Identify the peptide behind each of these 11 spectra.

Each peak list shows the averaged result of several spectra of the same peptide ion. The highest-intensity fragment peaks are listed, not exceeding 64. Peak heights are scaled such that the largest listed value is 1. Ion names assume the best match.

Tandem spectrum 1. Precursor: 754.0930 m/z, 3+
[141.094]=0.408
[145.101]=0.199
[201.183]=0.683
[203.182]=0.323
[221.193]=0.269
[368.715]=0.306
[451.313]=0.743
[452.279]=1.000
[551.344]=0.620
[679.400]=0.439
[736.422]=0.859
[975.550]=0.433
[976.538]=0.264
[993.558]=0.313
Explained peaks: 452.28 is b1 | 736.42 is b4 | 451.31 is y1 | 551.34 is b2 | 679.40 is b3 | 975.55 is b7-18 | 993.56 is b7 | 976.54 is b7-17
Proposed peptides:
1) (itraq8)-FVQGLGSVLSDSSLDK(itraq8) (90%)
Order taken from the database: L5-S7, V8-D15

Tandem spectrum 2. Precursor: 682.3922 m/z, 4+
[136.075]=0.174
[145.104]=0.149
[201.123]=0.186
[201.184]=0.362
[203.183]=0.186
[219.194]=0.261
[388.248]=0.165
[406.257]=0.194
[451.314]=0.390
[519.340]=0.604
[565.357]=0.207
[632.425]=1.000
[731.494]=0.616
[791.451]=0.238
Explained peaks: 632.43 is b3 | 731.49 is b4 | 519.34 is b2 | 451.31 is y1 | 791.45 is y4 | 565.36 is y2 | 406.26 is b1 | 201.12 is int. LS
Proposed peptides:
1) (itraq8)-TLLVLSGVTSISMLESPENK(itraq8) (90%)
Order taken from the database: L5-S16, P17-E18

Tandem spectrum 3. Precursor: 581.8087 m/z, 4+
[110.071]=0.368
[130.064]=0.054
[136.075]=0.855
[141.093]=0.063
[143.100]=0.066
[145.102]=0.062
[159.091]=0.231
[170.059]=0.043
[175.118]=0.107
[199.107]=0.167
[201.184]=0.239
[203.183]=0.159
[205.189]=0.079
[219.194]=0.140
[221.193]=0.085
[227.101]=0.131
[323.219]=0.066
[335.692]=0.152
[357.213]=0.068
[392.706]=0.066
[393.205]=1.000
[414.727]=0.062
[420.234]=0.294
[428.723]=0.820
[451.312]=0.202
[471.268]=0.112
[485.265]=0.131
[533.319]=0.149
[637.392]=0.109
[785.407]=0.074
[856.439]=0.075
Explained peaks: 393.21 is b4^2+ | 136.08 is imm Y | 428.72 is b5^2+ | 110.07 is imm H | 420.23 is b1 | 159.09 is imm W | 451.31 is y1 | 199.11 is int. PE-28 | 335.69 is b3^2+ | 533.32 is b2 | 227.10 is int. PE | 485.27 is b6^2+ | 637.39 is y2 | 856.44 is b5 | 785.41 is b4
Proposed peptides:
1) (itraq8)-DLHDAIASGNYPEWK(itraq8) (99%)
Order taken from the database: A7-E13

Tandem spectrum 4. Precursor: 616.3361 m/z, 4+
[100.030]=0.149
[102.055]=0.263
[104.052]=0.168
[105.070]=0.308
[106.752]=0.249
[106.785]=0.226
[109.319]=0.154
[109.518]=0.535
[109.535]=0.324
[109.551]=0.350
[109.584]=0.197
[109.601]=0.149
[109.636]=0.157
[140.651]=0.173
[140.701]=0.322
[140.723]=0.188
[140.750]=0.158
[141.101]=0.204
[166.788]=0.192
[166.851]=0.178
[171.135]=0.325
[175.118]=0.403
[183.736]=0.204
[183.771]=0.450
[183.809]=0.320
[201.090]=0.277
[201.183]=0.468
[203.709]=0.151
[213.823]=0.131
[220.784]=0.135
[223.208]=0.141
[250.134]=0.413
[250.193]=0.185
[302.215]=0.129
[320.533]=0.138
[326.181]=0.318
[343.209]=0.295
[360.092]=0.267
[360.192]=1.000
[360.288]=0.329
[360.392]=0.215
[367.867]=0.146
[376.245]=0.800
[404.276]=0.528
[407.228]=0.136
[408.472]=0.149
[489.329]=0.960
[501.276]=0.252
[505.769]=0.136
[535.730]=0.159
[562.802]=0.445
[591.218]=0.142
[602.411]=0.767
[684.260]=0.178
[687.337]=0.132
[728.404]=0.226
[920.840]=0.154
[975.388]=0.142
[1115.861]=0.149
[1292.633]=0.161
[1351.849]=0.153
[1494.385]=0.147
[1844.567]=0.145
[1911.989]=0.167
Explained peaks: 489.33 is b2 | 376.25 is b1 | 602.41 is b3 | 175.12 is y1 | 326.18 is y3-17 | 343.21 is y3 | 102.06 is imm E | 501.28 is y5 | 728.40 is y7 | 104.05 is imm M
Proposed peptides:
1) (itraq8)-AILISDAMETGTVQINSAPAR (90%)
Order taken from the database: I4-Q14, I15-N16, S17-A18, P19-A20

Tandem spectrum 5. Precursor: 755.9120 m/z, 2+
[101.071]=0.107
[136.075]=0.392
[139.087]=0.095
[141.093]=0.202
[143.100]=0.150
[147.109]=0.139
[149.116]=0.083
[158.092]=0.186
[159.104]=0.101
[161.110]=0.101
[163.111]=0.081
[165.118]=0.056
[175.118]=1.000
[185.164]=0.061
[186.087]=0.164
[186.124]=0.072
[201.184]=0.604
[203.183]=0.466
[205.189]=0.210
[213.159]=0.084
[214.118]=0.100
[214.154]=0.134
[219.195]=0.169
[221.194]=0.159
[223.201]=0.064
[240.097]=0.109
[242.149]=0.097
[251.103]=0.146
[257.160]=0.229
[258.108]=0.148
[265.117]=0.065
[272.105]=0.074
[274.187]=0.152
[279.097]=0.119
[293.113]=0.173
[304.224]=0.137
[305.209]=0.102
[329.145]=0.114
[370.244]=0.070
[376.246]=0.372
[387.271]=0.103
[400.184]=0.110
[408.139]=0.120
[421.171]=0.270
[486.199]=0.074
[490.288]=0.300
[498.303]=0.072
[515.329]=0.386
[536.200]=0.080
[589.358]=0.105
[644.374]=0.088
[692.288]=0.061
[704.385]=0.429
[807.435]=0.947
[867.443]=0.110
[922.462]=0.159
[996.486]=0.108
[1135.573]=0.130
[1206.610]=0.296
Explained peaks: 175.12 is y1 | 807.44 is y6 | 704.39 is b4 | 136.08 is imm Y | 515.33 is y4 | 376.25 is b1 | 490.29 is b2 | 421.17 is int. YEQ | 257.16 is y2-17 | 158.09 is y1-17 | 293.11 is int. YE | 922.46 is y7 | 274.19 is y2 | 258.11 is int. EQ | 251.10 is int. DY-28 | 214.15 is int. QI-28 | 1135.57 is y9 | 408.14 is int. DYE | 279.10 is int. DY | 329.15 is int. NVD | 867.44 is b5 | 240.10 is int. EQ-18 | 996.49 is b6 | 101.07 is imm Q | 589.36 is b3 | 387.27 is y3 | 305.21 is cleaved tag | 214.12 is int. NV | 242.15 is int. QI | 644.37 is y5 | 213.16 is int. IV | 536.20 is int. DYEQ | 186.12 is int. NV-28 | 498.30 is y4-17 | 370.24 is y3-17 | 265.12 is int. YE-28 | 185.16 is int. IV-28
Proposed peptides:
1) (itraq8)-ANVDYEQIVR (99%)
Order taken from the database: none

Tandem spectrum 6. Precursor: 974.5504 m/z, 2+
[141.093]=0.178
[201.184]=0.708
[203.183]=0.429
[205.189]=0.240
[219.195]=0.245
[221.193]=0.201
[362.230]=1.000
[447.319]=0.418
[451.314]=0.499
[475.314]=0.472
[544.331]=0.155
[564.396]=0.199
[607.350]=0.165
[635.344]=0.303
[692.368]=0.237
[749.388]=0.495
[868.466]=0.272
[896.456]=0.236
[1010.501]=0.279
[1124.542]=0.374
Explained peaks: 362.23 is b1 | 451.31 is y1 | 749.39 is b5 | 475.31 is b2 | 447.32 is a2 | 1124.54 is b8 | 635.34 is b3 | 1010.50 is b7 | 868.47 is a6 | 692.37 is b4 | 896.46 is b6 | 564.40 is y2 | 607.35 is a3
Proposed peptides:
1) (itraq8)-GLC(cam)GGFNNFIIK(itraq8) (99%)
Order taken from the database: F9-I10

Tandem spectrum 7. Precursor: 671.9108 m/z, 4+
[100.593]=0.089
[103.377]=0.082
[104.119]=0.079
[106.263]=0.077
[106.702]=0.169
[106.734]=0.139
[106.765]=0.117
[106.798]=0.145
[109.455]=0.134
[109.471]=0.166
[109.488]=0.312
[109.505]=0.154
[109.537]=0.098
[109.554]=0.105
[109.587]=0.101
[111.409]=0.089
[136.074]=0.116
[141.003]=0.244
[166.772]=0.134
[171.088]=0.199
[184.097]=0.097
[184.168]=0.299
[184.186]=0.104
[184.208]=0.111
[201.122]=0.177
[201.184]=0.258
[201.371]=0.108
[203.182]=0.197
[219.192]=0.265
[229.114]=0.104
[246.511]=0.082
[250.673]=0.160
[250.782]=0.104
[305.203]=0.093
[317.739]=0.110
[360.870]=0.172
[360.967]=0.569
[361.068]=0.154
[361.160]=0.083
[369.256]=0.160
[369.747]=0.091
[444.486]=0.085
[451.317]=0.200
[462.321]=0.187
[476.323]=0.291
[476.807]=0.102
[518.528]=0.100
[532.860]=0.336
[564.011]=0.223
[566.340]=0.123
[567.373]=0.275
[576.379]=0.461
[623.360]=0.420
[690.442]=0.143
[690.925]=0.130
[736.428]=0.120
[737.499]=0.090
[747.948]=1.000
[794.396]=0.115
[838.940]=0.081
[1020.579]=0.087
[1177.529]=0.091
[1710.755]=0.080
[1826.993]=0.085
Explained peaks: 747.95 is b8^2+ | 576.38 is b5^2+ | 623.36 is y3 | 532.86 is b4^2+ | 476.32 is b3^2+ | 567.37 is b5-18^2+ | 451.32 is y1 | 369.26 is b1^2+ | 690.44 is b7^2+ | 566.34 is y2 | 737.50 is b1
Proposed peptides:
1) (itraq8)-K(itraq8)TILSVEDIIDLIGDK(itraq8) (99%)
Order taken from the database: T2-I3, V6-E7, I9-I13

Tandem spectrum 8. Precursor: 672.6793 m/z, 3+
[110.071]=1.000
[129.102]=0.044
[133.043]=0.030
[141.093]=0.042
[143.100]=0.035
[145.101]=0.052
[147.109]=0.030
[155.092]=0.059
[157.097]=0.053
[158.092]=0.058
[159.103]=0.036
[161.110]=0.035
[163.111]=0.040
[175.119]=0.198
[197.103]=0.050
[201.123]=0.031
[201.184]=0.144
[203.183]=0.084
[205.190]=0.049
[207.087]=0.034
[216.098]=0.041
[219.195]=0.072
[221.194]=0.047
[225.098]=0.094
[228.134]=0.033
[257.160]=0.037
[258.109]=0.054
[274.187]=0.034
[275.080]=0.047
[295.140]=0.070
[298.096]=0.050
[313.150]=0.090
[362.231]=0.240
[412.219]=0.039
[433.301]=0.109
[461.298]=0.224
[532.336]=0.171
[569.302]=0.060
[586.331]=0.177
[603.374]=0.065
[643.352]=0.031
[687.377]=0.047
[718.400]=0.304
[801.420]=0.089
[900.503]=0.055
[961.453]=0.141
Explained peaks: 110.07 is imm H | 718.40 is b5 | 362.23 is b1 | 461.30 is b2 | 175.12 is y1 | 586.33 is y5 | 532.34 is b3 | 961.45 is y8 | 433.30 is a2 | 225.10 is int. SH | 313.15 is int. NTP | 801.42 is y7 | 295.14 is int. NTP-18 | 603.37 is b4 | 569.30 is y5-17 | 158.09 is y1-17 | 900.50 is b7-18 | 258.11 is int. AAD | 298.10 is int. HC(cam) | 197.10 is int. SH-28 | 687.38 is y6 | 275.08 is int. C(cam)N | 216.10 is int. NT | 412.22 is int. PSQV | 257.16 is y2-17 | 207.09 is int. SH-18 | 274.19 is y2 | 228.13 is int. QV | 201.12 is int. LS | 133.04 is imm C(cam)
Proposed peptides:
1) (itraq8)-GVAADLSHC(cam)NTPSQVR (99%)
Order taken from the database: L6-H8, P12-Q14

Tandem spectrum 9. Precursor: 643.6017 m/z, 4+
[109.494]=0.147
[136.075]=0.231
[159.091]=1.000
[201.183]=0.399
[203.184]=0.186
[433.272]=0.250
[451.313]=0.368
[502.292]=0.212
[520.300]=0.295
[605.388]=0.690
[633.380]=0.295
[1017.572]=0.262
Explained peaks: 159.09 is imm W | 605.39 is y3 | 451.31 is y1 | 520.30 is b2 | 633.38 is b3 | 1017.57 is b8 | 433.27 is b1 | 502.29 is b2-18
Proposed peptides:
1) (itraq8)-QSLVNGGGIIETC(cam)FWPGK(itraq8) (90%)
Order taken from the database: V4-G8, I9-W15, P16-G17

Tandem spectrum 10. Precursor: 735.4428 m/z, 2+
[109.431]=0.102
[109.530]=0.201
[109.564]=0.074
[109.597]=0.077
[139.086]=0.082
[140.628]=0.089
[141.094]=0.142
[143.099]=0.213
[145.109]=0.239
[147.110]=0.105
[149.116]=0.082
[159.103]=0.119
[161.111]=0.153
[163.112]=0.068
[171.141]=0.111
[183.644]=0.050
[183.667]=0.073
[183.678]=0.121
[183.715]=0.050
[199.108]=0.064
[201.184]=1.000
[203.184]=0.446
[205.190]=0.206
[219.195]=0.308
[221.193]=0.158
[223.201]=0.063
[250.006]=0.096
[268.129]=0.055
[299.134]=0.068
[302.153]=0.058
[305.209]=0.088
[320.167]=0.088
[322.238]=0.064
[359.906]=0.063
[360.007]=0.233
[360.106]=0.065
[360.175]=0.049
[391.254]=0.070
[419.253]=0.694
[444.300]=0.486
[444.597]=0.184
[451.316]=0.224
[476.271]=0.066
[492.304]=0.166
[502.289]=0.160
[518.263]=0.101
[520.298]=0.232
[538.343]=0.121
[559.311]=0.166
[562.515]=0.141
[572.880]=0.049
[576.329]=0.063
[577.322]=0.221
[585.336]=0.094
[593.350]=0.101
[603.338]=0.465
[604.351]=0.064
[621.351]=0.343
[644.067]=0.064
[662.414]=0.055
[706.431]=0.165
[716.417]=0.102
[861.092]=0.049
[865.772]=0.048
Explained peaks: 419.25 is b1 | 603.34 is b3-18 | 621.35 is b3 | 520.30 is b2 | 451.32 is y1 | 492.30 is a2 | 502.29 is b2-18 | 538.34 is y2 | 716.42 is b4-18 | 593.35 is a3 | 305.21 is cleaved tag | 391.25 is a1 | 604.35 is b3-18 M+1
Proposed peptides:
1) (itraq8)-NTTLPTSK(itraq8) (99%)
Order taken from the database: L4-T6

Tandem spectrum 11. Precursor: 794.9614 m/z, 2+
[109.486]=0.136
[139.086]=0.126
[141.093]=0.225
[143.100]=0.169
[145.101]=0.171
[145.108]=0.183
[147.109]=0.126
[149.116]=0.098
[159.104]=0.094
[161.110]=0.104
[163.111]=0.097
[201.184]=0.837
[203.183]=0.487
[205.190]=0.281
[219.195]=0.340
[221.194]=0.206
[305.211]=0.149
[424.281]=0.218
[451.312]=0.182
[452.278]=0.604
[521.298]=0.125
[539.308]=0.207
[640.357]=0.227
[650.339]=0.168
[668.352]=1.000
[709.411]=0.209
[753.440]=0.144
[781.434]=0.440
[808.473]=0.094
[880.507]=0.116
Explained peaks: 668.35 is b3 | 452.28 is b1 | 781.43 is b4 | 640.36 is a3 | 424.28 is a1 | 709.41 is y5 | 539.31 is b2 | 451.31 is y1 | 650.34 is b3-18 | 305.21 is cleaved tag | 753.44 is a4 | 521.30 is b2-18 | 880.51 is b5 | 808.47 is y6
Proposed peptides:
1) (itraq8)-FSEIVSGGGK(itraq8) (99%)
Order taken from the database: S6-G9

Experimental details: Biological source: Arabidopsis thaliana. Precursors were fragmented using HCD.